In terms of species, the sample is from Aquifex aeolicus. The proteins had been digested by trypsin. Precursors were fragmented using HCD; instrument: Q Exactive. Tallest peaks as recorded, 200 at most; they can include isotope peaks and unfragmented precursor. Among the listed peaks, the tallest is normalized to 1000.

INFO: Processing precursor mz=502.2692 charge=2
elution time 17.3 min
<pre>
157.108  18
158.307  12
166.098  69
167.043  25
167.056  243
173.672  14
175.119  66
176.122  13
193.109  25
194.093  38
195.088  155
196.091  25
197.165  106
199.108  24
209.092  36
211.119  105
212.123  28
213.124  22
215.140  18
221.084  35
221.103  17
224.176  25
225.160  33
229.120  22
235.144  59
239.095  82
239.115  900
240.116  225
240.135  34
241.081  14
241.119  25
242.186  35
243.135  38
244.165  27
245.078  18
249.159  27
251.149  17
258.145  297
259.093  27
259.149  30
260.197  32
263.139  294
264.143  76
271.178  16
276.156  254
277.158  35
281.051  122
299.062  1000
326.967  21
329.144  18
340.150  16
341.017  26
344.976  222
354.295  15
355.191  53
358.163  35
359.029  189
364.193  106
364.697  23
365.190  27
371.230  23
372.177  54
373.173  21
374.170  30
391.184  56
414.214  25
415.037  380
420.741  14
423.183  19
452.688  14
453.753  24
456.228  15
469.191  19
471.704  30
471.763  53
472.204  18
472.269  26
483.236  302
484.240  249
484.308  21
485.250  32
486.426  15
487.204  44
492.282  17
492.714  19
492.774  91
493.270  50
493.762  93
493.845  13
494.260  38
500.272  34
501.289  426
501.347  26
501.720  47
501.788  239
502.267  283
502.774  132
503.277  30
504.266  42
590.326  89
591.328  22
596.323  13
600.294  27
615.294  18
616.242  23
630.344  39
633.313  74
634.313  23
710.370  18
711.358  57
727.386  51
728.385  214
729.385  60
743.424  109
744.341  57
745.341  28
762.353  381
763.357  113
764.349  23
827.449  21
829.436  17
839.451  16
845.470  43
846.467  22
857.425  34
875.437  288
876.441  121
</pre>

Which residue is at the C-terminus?
Lysine, symbol K.

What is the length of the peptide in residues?
Peptide length = 8 residues.

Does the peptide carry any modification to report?
No, nothing to report.

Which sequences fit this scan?
KIEELDEK, 0.99

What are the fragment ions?
276.156 is y2, 391.184 is y3, 504.266 is y4, 633.313 is y5, 762.353 is y6, 875.437 is y7, 242.186 is b2, 371.230 is b3, 500.272 is b4, 728.385 is b6, 857.425 is b7, 258.145 is y2-H2O, 373.173 is y3-H2O, 615.294 is y5-H2O, 744.341 is y6-H2O, 224.176 is b2-H2O, 225.160 is b2-NH3, 596.323 is b5-NH3, 710.370 is b6-H2O, 711.358 is b6-NH3, 829.436 is a7, 493.270 is precursor-H2O²⁺, 493.762 is precursor-NH3²⁺, 502.267 is precursor²⁺, 340.150 is internal ELD-H2O, 358.163 is internal ELD, 372.177 is internal IEE, 487.204 is internal EELD, 259.149 is y2-H2O+i, 277.158 is y2+i, 494.260 is precursor-NH3²⁺+i, 634.313 is y5+i, 729.385 is b6+i, 745.341 is y6-H2O+i, 763.357 is y6+i, 876.441 is y7+i

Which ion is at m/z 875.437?
The peak at m/z 875.437 belongs to y7, i.e. the last 7 residues (IEELDEK), charge 1+.